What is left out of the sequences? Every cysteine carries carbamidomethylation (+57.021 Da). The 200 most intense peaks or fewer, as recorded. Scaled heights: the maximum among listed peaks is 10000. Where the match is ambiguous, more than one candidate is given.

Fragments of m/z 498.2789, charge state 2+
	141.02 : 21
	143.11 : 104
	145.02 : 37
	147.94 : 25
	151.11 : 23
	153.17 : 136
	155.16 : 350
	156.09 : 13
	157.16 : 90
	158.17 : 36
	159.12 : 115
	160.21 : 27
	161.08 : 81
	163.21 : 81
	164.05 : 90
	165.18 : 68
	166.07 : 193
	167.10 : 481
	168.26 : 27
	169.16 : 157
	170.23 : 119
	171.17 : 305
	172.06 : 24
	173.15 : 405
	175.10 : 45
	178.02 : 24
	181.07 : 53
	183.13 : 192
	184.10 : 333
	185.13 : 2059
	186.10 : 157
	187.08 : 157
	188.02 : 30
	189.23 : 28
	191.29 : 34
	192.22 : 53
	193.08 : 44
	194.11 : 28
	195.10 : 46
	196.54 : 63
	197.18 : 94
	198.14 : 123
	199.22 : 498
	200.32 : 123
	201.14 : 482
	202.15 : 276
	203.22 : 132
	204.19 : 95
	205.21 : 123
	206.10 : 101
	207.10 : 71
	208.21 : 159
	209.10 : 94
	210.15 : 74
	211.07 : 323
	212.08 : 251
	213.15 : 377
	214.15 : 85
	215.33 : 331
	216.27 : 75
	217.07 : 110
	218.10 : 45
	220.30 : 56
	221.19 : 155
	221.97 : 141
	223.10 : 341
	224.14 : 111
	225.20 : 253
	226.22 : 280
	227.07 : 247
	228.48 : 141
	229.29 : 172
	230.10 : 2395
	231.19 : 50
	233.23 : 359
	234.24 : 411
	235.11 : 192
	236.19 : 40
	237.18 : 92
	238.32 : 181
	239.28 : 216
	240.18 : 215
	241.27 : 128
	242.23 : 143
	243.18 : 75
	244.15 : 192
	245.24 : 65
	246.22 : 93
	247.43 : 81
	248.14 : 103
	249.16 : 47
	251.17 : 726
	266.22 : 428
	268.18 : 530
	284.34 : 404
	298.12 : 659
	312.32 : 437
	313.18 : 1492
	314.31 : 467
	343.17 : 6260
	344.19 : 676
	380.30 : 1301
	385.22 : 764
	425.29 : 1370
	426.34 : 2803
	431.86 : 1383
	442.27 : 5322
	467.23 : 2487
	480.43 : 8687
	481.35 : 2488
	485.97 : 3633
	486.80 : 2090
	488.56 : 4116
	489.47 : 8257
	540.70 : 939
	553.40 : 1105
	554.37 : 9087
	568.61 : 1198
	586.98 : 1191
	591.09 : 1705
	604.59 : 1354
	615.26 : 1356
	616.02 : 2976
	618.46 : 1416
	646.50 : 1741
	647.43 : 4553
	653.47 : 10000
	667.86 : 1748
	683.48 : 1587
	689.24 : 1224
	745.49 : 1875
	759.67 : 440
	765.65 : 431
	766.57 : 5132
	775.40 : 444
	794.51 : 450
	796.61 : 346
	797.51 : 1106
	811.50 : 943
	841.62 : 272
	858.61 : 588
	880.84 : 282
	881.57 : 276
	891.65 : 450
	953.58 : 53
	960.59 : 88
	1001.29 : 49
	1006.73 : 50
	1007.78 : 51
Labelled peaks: 167.10 is y1-18, 185.13 is y1, 213.15 is b2-17, 230.10 is b2, 313.18 is y2, 343.17 is b3, 425.29 is b4-17, 426.34 is y3, 442.27 is b4, 489.47 is precursor-18^2+, 554.37 is y4, 653.47 is y5, 683.48 is b6, 766.57 is y6, 794.51 is b7-17, 811.50 is b7, 881.57 is y7
Candidates, best first:
1. NDLVQLQR(+10.01): 99%
Elemental formula: C35[13C]6H72N10[15N]4O14
Intensity explained: 45%
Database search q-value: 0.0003
Protein: ATP synthase subunit delta (atpH, A6QIV0)
Organism: Staphylococcus aureus
Neutral mass: 994.543 Da
Order not shown by the fragments: none

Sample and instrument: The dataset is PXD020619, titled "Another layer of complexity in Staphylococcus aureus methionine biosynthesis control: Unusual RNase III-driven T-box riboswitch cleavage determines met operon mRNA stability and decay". Species: Staphylococcus aureus subsp. aureus str. Newman. Sample conditions: strain: Newman; material: cells; medium: chemically defined medium without methionine; treatment: methionine addition after methionine deprivation; dose: 10 mM methionine. Enzyme: trypsin. Fragment m/z values are accurate only to about 0.5.